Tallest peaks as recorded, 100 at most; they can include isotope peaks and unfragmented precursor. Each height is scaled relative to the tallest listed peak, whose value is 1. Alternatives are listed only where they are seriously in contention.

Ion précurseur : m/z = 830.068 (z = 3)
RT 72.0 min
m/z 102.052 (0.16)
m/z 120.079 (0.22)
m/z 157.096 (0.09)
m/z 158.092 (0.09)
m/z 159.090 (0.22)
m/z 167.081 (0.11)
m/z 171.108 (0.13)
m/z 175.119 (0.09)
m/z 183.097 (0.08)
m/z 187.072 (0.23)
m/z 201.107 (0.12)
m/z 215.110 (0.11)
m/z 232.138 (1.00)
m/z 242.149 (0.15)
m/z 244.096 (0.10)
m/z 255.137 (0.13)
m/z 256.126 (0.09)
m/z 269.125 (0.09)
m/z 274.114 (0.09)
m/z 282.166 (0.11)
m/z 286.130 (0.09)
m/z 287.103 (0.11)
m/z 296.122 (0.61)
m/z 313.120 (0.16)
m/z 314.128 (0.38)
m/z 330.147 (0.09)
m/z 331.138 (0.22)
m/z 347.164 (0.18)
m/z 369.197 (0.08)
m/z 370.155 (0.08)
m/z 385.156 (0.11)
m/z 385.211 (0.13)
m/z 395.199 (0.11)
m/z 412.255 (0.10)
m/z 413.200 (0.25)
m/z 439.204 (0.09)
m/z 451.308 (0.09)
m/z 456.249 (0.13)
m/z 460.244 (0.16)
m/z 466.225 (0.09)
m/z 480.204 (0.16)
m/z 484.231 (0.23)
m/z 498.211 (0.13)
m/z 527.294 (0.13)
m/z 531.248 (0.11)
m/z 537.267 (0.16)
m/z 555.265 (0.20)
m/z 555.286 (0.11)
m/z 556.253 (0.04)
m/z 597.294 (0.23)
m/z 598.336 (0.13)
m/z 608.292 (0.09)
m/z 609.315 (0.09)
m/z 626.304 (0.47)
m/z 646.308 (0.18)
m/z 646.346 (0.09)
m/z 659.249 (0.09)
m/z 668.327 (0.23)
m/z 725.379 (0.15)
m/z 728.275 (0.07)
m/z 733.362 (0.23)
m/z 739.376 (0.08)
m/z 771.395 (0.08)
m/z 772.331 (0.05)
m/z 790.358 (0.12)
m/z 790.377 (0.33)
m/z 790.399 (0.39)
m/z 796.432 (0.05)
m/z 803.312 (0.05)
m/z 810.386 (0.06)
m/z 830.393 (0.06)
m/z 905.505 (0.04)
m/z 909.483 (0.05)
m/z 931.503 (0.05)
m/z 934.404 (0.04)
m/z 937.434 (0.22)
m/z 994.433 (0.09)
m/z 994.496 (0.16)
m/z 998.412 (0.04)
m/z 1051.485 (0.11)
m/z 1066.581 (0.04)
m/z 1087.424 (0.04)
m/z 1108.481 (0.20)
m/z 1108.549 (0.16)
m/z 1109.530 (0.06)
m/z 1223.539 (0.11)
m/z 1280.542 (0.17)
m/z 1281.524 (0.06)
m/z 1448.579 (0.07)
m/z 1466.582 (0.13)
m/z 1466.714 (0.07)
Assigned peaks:
175.119  y1 +R
232.138  y2 +G
347.164  y3 +D
460.244  y4 +L
733.362  y6 +SW
790.377  y7 +G
937.434  y8 +F
1051.485  y10 +GG
1223.539  y12 +DG
1280.542  y13 +G
790.358  y16^2 +LGE
498.211  b5
597.294  b6 +V
668.327  b7 +A
739.376  b8 +A
810.386  b9 +A
909.483  b10 +V
158.092  y1-NH3
215.110  y2-NH3
330.147  y3-NH3
1448.579  y15-H2O
167.081  b2-H2O
480.204  b5-H2O
157.096  a2
242.149  int VAA
256.126  int APS
331.138  int GSW
413.200  int PSEV
159.090  immonium W
Sequences that fit: {"[+42.0106]-AAPSEVAAAVLGEGDGGGFGSWLDGR": "99%"}
PTMs: acetylation on the N-terminus
Matched intensity: 39%
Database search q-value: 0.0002
Protein: Coiled-coil domain-containing protein 43 (Ccdc43, Q5BK07)
Location: 2-27
Protein's organism: Rattus norvegicus
Order not shown by the fragments: A1-E5, L11-E13, D15-G16, S21-W22

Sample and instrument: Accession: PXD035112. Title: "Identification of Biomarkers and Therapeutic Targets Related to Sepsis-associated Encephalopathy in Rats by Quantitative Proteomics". The biological material was derived from Rattus norvegicus. Experimental condition: strain: Sprague-Dawley; material: whole brain tissue; time: 24 h after surgery; mixed groups: cecal ligation and puncture sepsis and sham surgery. Peptides were produced with trypsin as the protease. Tandem mass spectra were obtained on TripleTOF 5600.